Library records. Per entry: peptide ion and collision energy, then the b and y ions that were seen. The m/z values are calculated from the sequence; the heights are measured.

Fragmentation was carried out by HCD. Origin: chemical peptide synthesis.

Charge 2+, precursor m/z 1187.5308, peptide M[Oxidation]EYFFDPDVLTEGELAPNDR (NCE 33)
175.119 54 y1
277.085 74 b2
290.146 9 y2
440.149 100 b3
501.242 77 y4
572.279 35 y5
587.217 19 b4
685.363 24 y6
871.427 40 y8
1000.469 21 y9
1101.517 27 y10
1214.601 33 y11
1313.670 29 y12
1525.749 100 y14
1640.776 16 y15

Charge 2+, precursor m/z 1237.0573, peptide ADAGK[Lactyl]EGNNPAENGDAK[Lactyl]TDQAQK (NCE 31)
147.113 12 y1
187.071 4 b2
258.108 3 b3
275.171 20 y2
315.130 5 b4
346.208 35 y3
474.267 39 y4
515.246 52 b5
589.294 28 y5
644.289 48 b6
690.342 69 y6
701.310 10 b7
815.353 22 b8
890.458 38 y7
892.390 1 b17(2+)
915.417 10 y17(2+)
929.396 52 b9
961.495 26 y8
979.938 6 y18(2+)
1026.449 9 b10
1064.457 2 b20(2+)
1076.522 9 y9
1079.996 11 y19(2+)
1097.486 7 b11
1099.975 5 b21(2+)
1108.507 4 y20(2+)
1133.543 55 y10
1144.025 7 y21(2+)
1201.539 1 y22(2+)
1226.528 9 b12
1247.586 62 y11
1340.571 4 b13
1376.629 34 y12
1397.593 3 b14
1447.666 13 y13
1512.620 3 b15
1544.719 100 y14
1583.657 1 b16
1658.762 13 y15
1772.805 1 y16
1783.773 2 b17
1829.826 24 y17
1958.869 5 y18

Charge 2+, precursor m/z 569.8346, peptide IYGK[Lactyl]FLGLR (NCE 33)
175.119 10 y1
277.155 8 b2
288.203 2 y2
334.176 1 b3
345.224 13 y3
403.250 3 y6(2+)
458.309 11 y4
513.293 2 y8(2+)
534.292 1 b4
605.377 28 y5
681.361 1 b5
805.493 8 y6
862.515 100 y7
1025.578 36 y8

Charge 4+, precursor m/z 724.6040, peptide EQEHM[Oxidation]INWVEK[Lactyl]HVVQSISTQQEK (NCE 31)
147.113 31 y1
258.108 6 b2
276.155 3 y2
360.680 10 y6(2+)
387.151 2 b3
404.214 8 y3
449.690 8 b7(2+)
524.210 5 b4
524.767 1 y9(2+)
532.273 2 y4
542.729 1 b8(2+)
550.584 5 b12(3+)
633.320 26 y5
671.245 5 b5
688.327 5 b16(3+)
692.365 4 y12(2+)
720.352 100 y6
825.372 4 b12(2+)
831.401 4 b20(3+)
833.436 9 y7
856.944 5 y14(2+)
874.907 5 b13(2+)
898.372 12 b7
906.479 16 y15(2+)
920.468 19 y8
988.470 3 b15(2+)
999.518 6 y16(2+)
1048.527 9 y9
1084.452 5 b8
1113.082 6 y18(2+)
1147.595 11 y10
1183.520 1 b9
1186.599 2 y19(2+)
1246.664 3 y11
1512.679 1 b11

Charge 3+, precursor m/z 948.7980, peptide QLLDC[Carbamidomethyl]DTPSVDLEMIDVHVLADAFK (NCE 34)
147.113 51 y1
242.150 100 b2
294.181 48 y2
355.234 32 b3
365.218 43 y3
470.261 36 b4
551.282 34 y5
664.366 41 y6
763.435 43 y7
900.494 68 y8
999.562 33 y9
1000.014 38 y18(2+)
1114.589 46 y10
1227.673 35 y11
1358.714 54 y12
1487.756 55 y13

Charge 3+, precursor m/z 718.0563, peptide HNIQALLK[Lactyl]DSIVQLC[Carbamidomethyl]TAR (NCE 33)
175.119 62 y1
246.156 14 y2
252.109 28 b2
347.204 28 y3
365.193 19 b3
493.252 18 b4
495.790 11 b8(2+)
564.289 59 b5
596.820 12 b10(2+)
677.373 100 b6
790.457 64 b7
990.573 13 b8
1105.600 16 b9
1192.632 18 b10

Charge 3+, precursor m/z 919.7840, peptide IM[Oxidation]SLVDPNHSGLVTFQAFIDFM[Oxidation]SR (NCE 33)
175.119 32 y1
261.127 93 b2
262.151 17 y2
348.159 76 b3
409.186 6 y3
461.243 23 b4
556.255 61 y4
560.311 10 b5
584.277 15 b11(2+)
640.819 19 b12(2+)
671.282 69 y5
675.338 22 b6
690.353 6 b13(2+)
740.877 10 b14(2+)
784.366 67 y6
931.434 90 y7
936.459 11 y16(2+)
1002.471 100 y8
1042.007 20 y18(2+)
1099.520 9 y19(2+)
1130.530 50 y9
1167.546 28 b11
1249.113 14 y22(2+)
1277.598 25 y10
1280.630 23 b12
1378.646 37 y11
1379.699 47 b13
1477.714 13 y12
1480.746 16 b14
1734.852 8 y15

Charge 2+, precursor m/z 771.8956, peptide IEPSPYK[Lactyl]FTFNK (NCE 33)
147.113 14 y1
243.134 33 b2
261.156 18 y2
340.187 1 b3
408.224 13 y3
509.272 22 y4
510.263 5 y7(2+)
558.790 99 y8(2+)
602.306 13 y9(2+)
641.821 1 b10(2+)
650.832 22 y10(2+)
656.340 38 y5
856.456 33 y6
1019.520 26 y7
1116.572 100 y8
1203.604 27 y9
1282.635 5 b10
1300.657 49 y10
1429.700 1 y11

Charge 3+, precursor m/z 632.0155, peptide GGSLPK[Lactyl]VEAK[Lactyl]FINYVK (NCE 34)
115.050 4 b2
147.113 50 y1
202.082 49 b3
246.181 32 y2
315.166 18 b4
409.245 21 y3
412.219 6 b5
492.282 6 y7(2+)
523.287 53 y4
612.335 9 b6
636.372 53 y5
711.404 5 b7
783.440 100 y6
790.440 35 y12(2+)
911.483 10 b9
983.556 30 y7
1054.593 30 y8
1183.636 37 y9
1282.704 30 y10
1482.820 5 y11

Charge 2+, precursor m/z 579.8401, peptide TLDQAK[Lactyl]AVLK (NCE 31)
147.113 33 y1
215.139 71 b2
260.197 18 y2
330.166 17 b3
359.265 9 y3
400.711 1 b7(2+)
415.261 5 y7(2+)
430.302 20 y4
450.245 1 b8(2+)
458.225 3 b4
529.262 3 b5
529.316 2 y9(2+)
630.419 21 y5
701.456 33 y6
729.378 1 b6
800.415 1 b7
829.514 17 y7
899.483 1 b8
944.541 100 y8
1057.625 3 y9

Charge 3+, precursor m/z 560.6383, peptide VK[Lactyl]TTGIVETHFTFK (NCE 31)
147.113 43 y1
201.123 16 b3(2+)
280.158 3 b5(2+)
294.181 52 y2
300.192 100 b2
340.182 11 y5(2+)
390.706 20 y6(2+)
395.229 28 y3
401.239 29 b3
450.755 1 b8(2+)
502.287 2 b4
504.761 30 y8(2+)
542.297 86 y4
559.309 27 b5
569.809 3 b10(2+)
589.814 24 y10(2+)
640.338 29 y11(2+)
643.343 5 b11(2+)
672.393 49 b6
679.356 50 y5
690.862 16 y12(2+)
767.401 2 b13(2+)
780.404 66 y6
790.920 6 y13(2+)
909.446 75 y7
1008.515 100 y8
1121.599 1 y9
1178.620 41 y10
1279.668 6 y11

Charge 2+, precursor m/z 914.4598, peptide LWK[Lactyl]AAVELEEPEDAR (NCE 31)
175.119 23 y1
246.156 100 y2
300.171 41 b2
361.183 14 y3
490.226 2 y4
500.287 67 b3
571.324 30 b4
587.278 69 y5
642.361 21 b5
716.321 36 y6
741.429 12 b6
764.878 2 y13(2+)
845.364 40 y7
857.918 1 y14(2+)
870.472 6 b7
958.448 48 y8
983.556 2 b8
1087.490 78 y9
1112.599 1 b9
1186.559 50 y10
1241.641 3 b10
1257.596 73 y11
1328.633 98 y12
1528.749 31 y13
1714.828 1 y14

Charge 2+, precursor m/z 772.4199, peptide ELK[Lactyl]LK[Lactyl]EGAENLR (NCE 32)
175.119 29 y1
243.134 8 b2
288.203 21 y2
402.246 16 y3
443.250 71 b3
471.761 1 b7(2+)
494.757 3 y8(2+)
531.289 13 y4
551.299 2 y9(2+)
556.334 7 b4
602.326 10 y5
651.357 9 y10(2+)
659.347 69 y6
788.390 92 y7
885.493 1 b6
988.506 100 y8
1101.590 63 y9
1142.594 1 b9
1301.706 11 y10